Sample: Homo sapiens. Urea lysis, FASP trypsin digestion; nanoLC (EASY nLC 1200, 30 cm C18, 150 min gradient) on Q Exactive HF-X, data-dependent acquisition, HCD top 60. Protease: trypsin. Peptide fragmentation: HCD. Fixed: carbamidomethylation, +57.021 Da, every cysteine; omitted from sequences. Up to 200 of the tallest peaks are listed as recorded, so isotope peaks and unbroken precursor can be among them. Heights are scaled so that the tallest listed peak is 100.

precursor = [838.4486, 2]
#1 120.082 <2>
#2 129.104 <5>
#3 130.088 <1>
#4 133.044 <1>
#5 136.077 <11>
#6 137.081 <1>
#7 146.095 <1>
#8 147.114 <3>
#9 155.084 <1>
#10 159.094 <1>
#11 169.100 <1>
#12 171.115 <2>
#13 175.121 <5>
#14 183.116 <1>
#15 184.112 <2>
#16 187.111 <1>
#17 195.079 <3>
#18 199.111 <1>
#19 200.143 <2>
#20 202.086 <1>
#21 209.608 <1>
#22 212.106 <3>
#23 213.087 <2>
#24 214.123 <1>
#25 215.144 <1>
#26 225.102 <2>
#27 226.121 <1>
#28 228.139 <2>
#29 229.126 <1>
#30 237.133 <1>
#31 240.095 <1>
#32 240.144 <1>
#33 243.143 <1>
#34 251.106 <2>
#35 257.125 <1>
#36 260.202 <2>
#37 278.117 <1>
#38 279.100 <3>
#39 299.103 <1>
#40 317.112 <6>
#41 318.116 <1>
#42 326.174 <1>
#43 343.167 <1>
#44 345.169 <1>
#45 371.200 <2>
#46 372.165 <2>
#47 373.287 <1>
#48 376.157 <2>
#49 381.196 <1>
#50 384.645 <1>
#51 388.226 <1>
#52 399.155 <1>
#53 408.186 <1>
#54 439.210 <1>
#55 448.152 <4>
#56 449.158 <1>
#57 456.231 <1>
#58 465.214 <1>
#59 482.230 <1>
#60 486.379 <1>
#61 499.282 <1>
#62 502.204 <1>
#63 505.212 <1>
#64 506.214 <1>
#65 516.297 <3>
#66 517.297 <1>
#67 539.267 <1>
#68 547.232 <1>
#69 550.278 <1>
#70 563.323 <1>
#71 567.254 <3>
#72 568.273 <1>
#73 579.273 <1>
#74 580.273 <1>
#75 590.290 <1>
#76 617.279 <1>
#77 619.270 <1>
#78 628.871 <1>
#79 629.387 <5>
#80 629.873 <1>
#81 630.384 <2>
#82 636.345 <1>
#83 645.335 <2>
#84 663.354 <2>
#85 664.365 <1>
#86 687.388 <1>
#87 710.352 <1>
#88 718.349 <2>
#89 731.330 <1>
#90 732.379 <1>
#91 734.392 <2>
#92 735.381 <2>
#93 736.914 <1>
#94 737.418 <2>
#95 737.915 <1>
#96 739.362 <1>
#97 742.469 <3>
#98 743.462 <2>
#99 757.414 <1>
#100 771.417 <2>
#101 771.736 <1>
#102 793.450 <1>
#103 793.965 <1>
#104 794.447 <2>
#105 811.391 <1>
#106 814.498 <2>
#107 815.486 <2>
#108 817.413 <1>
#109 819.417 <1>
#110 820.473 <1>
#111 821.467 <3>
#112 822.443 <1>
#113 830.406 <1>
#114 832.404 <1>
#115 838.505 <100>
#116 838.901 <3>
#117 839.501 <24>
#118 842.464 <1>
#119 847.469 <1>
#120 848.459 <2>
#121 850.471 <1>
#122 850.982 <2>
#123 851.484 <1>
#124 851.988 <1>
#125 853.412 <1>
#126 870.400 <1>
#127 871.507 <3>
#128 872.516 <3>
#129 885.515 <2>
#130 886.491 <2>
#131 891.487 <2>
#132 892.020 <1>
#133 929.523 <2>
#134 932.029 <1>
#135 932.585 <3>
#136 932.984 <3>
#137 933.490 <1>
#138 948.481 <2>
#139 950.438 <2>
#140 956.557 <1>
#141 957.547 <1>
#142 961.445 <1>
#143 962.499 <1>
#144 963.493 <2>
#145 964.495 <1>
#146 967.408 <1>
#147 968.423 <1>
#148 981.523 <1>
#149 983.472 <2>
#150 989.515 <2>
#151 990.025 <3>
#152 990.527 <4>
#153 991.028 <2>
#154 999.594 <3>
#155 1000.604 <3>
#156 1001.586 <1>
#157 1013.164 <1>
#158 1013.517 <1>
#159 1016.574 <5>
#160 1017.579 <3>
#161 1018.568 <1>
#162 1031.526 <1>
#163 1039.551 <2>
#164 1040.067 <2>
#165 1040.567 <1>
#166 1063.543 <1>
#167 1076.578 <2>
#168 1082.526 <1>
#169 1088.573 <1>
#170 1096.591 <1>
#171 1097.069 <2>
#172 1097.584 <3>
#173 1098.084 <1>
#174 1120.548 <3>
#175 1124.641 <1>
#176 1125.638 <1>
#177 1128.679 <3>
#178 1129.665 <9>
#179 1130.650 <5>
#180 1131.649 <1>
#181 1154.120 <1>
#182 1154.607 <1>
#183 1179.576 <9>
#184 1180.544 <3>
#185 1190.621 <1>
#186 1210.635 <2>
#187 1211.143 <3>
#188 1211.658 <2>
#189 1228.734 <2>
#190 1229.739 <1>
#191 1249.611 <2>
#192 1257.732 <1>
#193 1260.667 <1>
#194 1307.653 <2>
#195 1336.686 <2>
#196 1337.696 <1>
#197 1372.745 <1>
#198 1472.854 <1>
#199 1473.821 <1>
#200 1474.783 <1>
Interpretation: DSNMVLSNSNQLLLK
Confidence: 0.99
Alternative assignments: none close
Mods: none; Chemical formula: C70H122N20O25S; Share of listed intensity explained: 11%; Bond coverage: 9 of 14; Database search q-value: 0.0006; Protein: Kin of IRRE-like protein 1 (KIRREL1, Q96J84); Organism: Homo sapiens
Explained peaks: 129.104 (y1-H2O+), 130.088 (y1-NH3+), 147.114 (y1+), 260.202 (y2+), 299.103 (b3-H2O+), 317.112 (b3+), 318.116 (b3+ M+1), 373.287 (y3+), 448.152 (b4+), 449.158 (b4+ M+1), 547.232 (b5+), 737.418 (y13++), 737.915 (y13++ M+1), 815.486 (y7+), 1016.574 (y9+), 1017.579 (y9+ M+1), 1129.665 (y10+), 1228.734 (y11+), 1229.739 (y11+ M+1), 1473.821 (y13+)